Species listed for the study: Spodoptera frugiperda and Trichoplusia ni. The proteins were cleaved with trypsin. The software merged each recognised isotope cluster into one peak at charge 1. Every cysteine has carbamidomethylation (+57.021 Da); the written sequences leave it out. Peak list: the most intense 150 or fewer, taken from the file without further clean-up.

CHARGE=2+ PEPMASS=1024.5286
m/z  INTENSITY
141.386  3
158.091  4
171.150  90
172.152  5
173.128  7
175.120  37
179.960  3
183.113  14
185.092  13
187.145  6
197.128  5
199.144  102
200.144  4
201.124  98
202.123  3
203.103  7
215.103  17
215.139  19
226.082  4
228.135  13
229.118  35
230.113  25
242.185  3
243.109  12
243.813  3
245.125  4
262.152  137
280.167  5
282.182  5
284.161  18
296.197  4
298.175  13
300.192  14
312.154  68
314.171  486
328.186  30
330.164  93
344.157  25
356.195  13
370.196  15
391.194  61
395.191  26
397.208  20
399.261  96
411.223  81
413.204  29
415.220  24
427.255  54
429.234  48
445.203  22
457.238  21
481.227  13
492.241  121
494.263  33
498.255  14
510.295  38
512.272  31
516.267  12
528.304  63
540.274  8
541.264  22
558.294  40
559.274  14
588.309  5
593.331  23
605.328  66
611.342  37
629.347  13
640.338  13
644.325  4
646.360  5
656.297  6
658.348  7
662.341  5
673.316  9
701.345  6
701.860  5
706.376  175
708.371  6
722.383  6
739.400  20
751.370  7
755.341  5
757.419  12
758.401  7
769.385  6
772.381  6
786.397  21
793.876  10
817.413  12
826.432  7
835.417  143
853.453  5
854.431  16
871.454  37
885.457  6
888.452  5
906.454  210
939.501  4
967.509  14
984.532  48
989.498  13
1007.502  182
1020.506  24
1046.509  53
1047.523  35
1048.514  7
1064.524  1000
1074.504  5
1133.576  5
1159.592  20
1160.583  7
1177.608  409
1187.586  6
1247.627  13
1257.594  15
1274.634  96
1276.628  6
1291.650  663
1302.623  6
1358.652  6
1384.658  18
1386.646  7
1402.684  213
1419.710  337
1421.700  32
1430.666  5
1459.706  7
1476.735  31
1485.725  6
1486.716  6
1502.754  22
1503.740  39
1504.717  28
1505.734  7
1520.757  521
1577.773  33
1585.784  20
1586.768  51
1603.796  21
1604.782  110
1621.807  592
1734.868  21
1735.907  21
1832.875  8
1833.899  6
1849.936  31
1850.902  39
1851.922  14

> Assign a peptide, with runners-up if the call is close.
1. VVDITTQNLGTAETLTESR | 0.99

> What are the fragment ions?
158.091  y1-NH3
171.150  a2
172.152  a2 13C
175.120  y1
185.092  TT-H2O internal
187.145  IT-CO internal
197.128  IT-H2O internal
199.144  b2
201.124  DI-CO internal
203.103  TT internal
215.103  VD internal
215.139  IT internal
228.135  NL internal
229.118  DI internal
230.113  TQ internal
243.109  QN internal
245.125  y2-NH3
262.152  y2
312.154  DIT-H2O internal
314.171  b3
328.186  VDI internal
330.164  DIT internal
344.157  TQN internal
356.195  QNL internal
391.194  y3
399.261  a4
415.220  AETL internal
427.255  b4
429.234  VDIT internal
445.203  TTQN internal
457.238  TQNL internal
492.241  y4
510.295  b5-H2O
528.304  b5
605.328  y5
611.342  b6-H2O
629.347  b6
706.376  y6
739.400  b7-H2O
817.413  y7-H2O
835.417  y7
854.431  b8-NH3
871.454  b8
888.452  y8-H2O
906.454  y8
967.509  b9-NH3
984.532  b9
989.498  y9-H2O
1007.502  y9
1046.509  y10-H2O
1064.524  y10
1159.592  y11-H2O
1177.608  y11
1274.634  y12-NH3
1291.650  y12
1402.684  y13-NH3
1419.710  y13
1502.754  y14-H2O
1503.740  y14-NH3
1520.757  y14
1603.796  y15-H2O
1604.782  y15-NH3
1621.807  y15
1832.875  y17-NH3

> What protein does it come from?
ATP-dependent RNA helicase (LOC118277479, A0A9R0DG59, Spodoptera frugiperda), residues 648 to 666; the same sequence is also encoded elsewhere (other genes: 2).